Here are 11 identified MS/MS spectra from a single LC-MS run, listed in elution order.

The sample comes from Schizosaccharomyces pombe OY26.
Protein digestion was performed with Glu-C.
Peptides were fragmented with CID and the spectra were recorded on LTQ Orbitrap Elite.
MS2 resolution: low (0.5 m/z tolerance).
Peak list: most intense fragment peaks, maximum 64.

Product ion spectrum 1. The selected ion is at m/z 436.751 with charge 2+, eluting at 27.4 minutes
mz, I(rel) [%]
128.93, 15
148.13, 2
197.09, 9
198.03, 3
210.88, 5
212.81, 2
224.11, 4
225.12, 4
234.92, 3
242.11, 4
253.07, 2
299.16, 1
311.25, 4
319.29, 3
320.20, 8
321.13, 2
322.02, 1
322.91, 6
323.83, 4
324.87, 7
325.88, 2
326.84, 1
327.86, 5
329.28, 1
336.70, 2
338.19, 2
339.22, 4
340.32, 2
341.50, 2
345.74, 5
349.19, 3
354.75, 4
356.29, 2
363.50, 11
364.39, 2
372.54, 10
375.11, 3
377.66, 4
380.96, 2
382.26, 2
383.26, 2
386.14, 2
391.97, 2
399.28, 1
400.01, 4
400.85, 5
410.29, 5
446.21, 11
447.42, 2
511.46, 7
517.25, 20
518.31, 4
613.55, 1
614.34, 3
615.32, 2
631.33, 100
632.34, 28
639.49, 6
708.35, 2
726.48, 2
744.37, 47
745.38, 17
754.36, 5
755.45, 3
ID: KINAARAE
Reliability: very high
Explained peaks: 631.33 y6; 744.37 y7; 632.34 y6 isotope; 517.25 y5; 745.38 y7 isotope; 446.21 y4; 363.50 b7 2+ or y7-H2O 2+; 372.54 y7 2+; 410.29 b4-NH3; 339.22 b3-NH3; 518.31 y5 isotope; 242.11 b2; 225.12 b2-NH3; 614.34 y6-NH3; 375.11 y3; 356.29 b3; 338.19 b3-H2O; 615.32 y6-NH3 isotope

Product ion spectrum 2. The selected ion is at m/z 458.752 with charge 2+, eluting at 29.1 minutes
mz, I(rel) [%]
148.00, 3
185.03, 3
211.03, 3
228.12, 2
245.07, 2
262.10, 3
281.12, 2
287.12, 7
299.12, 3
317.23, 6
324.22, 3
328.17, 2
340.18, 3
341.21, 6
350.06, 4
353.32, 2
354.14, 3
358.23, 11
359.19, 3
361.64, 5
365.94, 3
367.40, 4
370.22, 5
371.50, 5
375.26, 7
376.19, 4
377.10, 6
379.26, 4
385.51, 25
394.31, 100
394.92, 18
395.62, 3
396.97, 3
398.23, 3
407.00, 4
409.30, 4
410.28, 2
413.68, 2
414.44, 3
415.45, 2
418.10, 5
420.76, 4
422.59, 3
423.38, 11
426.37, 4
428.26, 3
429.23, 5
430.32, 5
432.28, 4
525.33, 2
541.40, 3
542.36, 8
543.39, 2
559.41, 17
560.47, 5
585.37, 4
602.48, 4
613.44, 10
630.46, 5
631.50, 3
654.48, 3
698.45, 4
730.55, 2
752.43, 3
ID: SNRLAARE
Reliability: very high
Explained peaks: 385.51 b7 2+; 559.41 y5; 358.23 b3; 613.44 b6; 375.26 y3; 341.21 b3-NH3; 429.23 y4-NH3; 560.47 y5 isotope; 698.45 y6-NH3; 340.18 b3-H2O; 541.40 y5-H2O; 359.19 b3 isotope; 428.26 y4-H2O; 752.43 b7-NH3; 185.03 b2-NH3; 525.33 b5-NH3

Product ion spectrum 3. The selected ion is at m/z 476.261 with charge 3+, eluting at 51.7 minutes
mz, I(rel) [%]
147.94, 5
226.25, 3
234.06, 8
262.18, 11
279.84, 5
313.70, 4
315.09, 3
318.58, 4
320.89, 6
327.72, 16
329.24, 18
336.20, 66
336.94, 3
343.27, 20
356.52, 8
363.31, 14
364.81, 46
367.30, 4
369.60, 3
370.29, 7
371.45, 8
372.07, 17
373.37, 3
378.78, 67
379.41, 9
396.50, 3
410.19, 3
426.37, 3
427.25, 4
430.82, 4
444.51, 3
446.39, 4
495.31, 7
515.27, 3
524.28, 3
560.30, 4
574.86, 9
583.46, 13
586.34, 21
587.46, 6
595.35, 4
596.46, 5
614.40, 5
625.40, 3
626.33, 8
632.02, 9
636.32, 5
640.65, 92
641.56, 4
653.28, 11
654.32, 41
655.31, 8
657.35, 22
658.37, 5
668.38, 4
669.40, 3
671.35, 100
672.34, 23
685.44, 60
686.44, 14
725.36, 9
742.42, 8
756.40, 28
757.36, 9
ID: NFKPVVAPKPSNE
Reliability: very high
Explained peaks: 671.35 y6; 640.65 b12 2+; 378.78 b7 2+; 336.20 y6 2+; 685.44 b6; 756.40 b7; 672.34 y6 isotope; 657.35 y12 2+; 586.34 b5; 343.27 b6 2+; 686.44 b6 isotope; 583.46 y11 2+ or b11 2+; 262.18 b2 or y2; 757.36 b7 isotope; 725.36 y7-NH3; 234.06 a2; 742.42 y7; 587.46 b5 isotope

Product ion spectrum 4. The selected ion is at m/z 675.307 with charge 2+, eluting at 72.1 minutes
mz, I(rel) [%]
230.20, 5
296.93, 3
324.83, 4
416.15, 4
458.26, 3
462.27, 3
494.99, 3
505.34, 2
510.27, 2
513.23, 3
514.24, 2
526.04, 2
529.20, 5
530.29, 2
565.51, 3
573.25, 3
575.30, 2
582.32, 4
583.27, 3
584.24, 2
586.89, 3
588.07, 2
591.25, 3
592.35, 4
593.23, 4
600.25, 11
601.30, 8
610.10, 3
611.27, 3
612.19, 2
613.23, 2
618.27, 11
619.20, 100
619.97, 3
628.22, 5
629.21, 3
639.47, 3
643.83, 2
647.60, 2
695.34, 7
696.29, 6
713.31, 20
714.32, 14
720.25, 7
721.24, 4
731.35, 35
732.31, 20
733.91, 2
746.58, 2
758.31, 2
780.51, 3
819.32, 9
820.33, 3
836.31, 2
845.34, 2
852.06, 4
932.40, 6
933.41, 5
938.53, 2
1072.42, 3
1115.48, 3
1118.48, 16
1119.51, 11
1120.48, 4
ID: SLSSNEIPSAESE
Reliability: high
Explained peaks: 619.20 y6; 731.35 b7; 713.31 b7-H2O; 618.27 b6; 600.25 b6-H2O; 1115.48 b11

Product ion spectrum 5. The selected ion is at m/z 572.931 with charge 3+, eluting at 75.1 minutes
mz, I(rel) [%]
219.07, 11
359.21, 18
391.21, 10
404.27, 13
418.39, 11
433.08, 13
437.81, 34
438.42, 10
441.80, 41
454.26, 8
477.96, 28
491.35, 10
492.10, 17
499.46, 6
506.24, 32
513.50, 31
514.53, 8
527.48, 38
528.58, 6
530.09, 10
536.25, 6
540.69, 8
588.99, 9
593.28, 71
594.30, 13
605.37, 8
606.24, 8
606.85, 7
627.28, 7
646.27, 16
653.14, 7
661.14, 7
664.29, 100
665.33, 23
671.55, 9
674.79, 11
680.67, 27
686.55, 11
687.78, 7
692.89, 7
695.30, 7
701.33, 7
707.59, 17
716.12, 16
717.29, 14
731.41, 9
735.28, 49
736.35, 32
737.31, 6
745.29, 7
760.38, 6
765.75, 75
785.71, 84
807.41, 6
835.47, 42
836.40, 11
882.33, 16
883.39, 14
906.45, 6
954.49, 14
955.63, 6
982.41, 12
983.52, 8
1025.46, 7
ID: VMKDDFVFAASDDKE
Reliability: very high
Explained peaks: 664.29 y6; 785.71 b14 2+; 593.28 y5; 735.28 y7; 835.47 b7; 441.80 y8 2+; 527.48 b9 2+; 506.24 y4; 665.33 y6 isotope; 359.21 b3; 492.10 b8 2+; 882.33 y8; 646.27 y6-H2O; 594.30 y5 isotope; 982.41 b8; 836.40 b7 isotope; 418.39 b7 2+; 391.21 y3; 491.35 y9 2+; 983.52 b8 isotope

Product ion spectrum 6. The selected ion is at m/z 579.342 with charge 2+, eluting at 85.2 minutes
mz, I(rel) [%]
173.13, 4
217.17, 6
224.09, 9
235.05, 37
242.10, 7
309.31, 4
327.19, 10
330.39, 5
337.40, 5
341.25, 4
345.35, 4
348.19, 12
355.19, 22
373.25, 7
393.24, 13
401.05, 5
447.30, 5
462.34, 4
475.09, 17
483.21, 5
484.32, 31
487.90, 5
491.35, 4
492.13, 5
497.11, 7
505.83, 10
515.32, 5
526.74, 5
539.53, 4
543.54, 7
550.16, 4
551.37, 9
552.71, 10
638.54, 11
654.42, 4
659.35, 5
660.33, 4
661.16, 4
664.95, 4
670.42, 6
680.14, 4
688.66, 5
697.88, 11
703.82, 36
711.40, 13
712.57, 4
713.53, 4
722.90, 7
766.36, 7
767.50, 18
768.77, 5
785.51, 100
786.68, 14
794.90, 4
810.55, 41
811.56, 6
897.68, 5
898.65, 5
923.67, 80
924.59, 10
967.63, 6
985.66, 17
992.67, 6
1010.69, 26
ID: ATSLPKIVLSE
Reliability: very high
Explained peaks: 785.51 y7; 923.67 b9; 810.55 b8; 235.05 y2; 484.32 y9-H2O 2+; 1010.69 b10; 355.19 b4-H2O; 767.50 y7-H2O; 985.66 y9; 786.68 y7 isotope; 711.40 b7; 393.24 y7 2+; 348.19 y3; 505.83 b10 2+; 924.59 b9 isotope; 373.25 b4; 242.10 b3-H2O; 992.67 b10-H2O; 811.56 b8 isotope; 967.63 y9-H2O; 217.17 y2-H2O; 670.42 y6-H2O; 447.30 y4; 712.57 b7 isotope; 173.13 b2

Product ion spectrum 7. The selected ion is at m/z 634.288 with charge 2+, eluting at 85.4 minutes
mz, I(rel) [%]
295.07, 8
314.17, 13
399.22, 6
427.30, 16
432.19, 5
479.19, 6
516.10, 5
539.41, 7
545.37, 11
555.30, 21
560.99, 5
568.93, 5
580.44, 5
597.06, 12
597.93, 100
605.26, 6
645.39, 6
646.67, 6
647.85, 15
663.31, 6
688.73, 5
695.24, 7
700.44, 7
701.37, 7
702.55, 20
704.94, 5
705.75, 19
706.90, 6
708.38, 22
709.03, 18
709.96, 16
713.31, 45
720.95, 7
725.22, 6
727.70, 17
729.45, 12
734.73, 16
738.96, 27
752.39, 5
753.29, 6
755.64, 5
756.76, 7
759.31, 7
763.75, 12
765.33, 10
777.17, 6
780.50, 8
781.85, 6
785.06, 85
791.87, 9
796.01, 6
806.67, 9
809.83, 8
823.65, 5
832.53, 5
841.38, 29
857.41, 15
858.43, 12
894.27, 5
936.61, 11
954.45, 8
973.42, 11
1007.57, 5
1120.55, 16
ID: AEIIQSSDEFE
Reliability: very high
Explained peaks: 713.31 y6; 841.38 y7; 555.30 b5; 1120.55 b10; 427.30 b4; 314.17 b3; 729.45 b7; 973.42 b9; 295.07 y2; 954.45 y8; 695.24 y6-H2O; 701.37 a7; 399.22 a4

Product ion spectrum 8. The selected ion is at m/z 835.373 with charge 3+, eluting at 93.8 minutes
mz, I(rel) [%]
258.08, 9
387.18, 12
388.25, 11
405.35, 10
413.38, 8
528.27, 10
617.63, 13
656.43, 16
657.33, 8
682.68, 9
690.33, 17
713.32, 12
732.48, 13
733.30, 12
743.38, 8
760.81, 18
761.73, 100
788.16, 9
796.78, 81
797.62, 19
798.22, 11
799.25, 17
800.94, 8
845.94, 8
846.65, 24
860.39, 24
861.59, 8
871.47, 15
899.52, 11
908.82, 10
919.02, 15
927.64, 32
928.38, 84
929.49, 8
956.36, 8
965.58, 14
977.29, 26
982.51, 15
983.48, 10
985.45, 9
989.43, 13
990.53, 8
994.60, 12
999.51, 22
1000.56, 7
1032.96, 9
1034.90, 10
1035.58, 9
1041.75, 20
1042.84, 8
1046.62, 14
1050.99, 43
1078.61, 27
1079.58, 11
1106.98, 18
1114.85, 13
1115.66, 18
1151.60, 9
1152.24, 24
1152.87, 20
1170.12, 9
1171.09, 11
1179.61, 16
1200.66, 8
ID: LDALDQSQQGGSSNNEGLDGIEQE
Reliability: high
Explained peaks: 860.39 y8; 999.51 b9; 690.33 y6; 656.43 b6; 982.51 b9-NH3; 871.47 b8; 965.58 b19 2+; 989.43 y9; 387.18 y3-H2O; 983.48 b9-NH3 isotope; 528.27 b5; 1170.12 b23-H2O 2+; 990.53 y9 isotope; 743.38 b7; 861.59 y8 isotope; 657.33 b6 isotope; 413.38 b4; 1200.66 b12; 1000.56 b9 isotope

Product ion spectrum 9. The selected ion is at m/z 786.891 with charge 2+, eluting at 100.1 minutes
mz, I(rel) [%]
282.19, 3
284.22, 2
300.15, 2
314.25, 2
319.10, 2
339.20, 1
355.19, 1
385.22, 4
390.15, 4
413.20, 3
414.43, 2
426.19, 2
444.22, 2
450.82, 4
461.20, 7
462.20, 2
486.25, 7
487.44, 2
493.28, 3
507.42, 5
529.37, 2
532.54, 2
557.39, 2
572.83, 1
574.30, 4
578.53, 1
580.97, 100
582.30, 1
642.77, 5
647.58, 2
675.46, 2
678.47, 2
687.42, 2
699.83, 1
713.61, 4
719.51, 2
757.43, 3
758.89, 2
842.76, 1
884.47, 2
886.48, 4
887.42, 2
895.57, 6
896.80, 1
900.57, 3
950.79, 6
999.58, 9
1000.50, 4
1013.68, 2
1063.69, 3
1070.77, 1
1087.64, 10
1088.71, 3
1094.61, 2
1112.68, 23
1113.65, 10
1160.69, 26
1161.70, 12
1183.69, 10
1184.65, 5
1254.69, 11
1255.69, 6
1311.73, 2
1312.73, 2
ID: LDGKDIDELIAAGNE
Reliability: very high
Explained peaks: 1112.68 b10; 1254.69 b12; 1113.65 b10 isotope; 1183.69 b11; 999.58 b9; 461.20 y5; 1255.69 b12 isotope; 1184.65 b11 isotope; 574.30 y6; 390.15 y4; 886.48 b8; 1000.50 b9 isotope; 757.43 b7; 687.42 y7; 444.22 y5-NH3; 319.10 y3; 1094.61 b10-H2O; 1311.73 b13; 887.42 b8 isotope; 462.20 y5 isotope; 1312.73 b13 isotope

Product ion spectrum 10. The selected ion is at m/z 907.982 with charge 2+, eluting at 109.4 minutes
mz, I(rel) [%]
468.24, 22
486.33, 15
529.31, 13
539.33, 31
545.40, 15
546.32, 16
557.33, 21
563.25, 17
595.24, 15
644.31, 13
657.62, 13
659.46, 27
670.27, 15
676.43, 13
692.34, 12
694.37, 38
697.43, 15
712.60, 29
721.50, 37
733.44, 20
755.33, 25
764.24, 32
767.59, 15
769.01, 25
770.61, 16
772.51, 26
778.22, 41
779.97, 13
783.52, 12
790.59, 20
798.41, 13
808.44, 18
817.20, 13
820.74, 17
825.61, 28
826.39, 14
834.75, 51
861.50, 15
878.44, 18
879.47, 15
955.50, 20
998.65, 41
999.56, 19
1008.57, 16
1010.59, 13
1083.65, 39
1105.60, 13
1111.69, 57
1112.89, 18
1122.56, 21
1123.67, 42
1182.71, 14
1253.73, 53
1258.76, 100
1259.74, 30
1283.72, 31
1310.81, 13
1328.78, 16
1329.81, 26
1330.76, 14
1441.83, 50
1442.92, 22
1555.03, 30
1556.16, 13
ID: LLGSDAPLEKVC(cam)SALLE
Reliability: very high
Explained peaks: 1258.76 y11; 834.75 b16 2+; 1441.83 b14; 1123.67 b11; 778.22 b15 2+; 721.50 b14 2+; 1283.72 b12; 539.33 b6-H2O; 1259.74 y11 isotope; 1555.03 b15; 1329.81 y12; 468.24 b5-H2O; 1442.92 b14 isotope; 557.33 b6; 878.44 b9-H2O; 486.33 b5; 767.59 b8; 1330.76 y12 isotope; 1556.16 b15 isotope; 529.31 a6; 692.34 y6

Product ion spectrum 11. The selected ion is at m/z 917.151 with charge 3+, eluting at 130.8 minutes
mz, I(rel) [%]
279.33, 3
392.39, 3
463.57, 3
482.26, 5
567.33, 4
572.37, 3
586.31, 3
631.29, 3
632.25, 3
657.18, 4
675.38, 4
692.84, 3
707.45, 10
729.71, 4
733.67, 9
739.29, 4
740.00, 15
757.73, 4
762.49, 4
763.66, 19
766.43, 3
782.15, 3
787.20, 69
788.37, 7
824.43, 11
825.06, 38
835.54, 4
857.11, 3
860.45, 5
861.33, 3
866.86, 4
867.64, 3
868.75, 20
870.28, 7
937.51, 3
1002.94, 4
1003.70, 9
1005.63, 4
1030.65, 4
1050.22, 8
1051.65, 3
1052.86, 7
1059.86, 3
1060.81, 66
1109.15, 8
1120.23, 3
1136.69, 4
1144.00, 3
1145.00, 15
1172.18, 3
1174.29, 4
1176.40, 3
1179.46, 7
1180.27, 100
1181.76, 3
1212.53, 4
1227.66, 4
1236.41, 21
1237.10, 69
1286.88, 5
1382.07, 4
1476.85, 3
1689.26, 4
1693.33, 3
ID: VLGILQDPAMQAILGQARENPAALME
Reliability: high
Explained peaks: 825.06 b16 2+; 1236.41 b24 2+; 860.45 b17 2+; 1212.53 y11-NH3; 739.29 b7; 1030.65 y9; 631.29 y6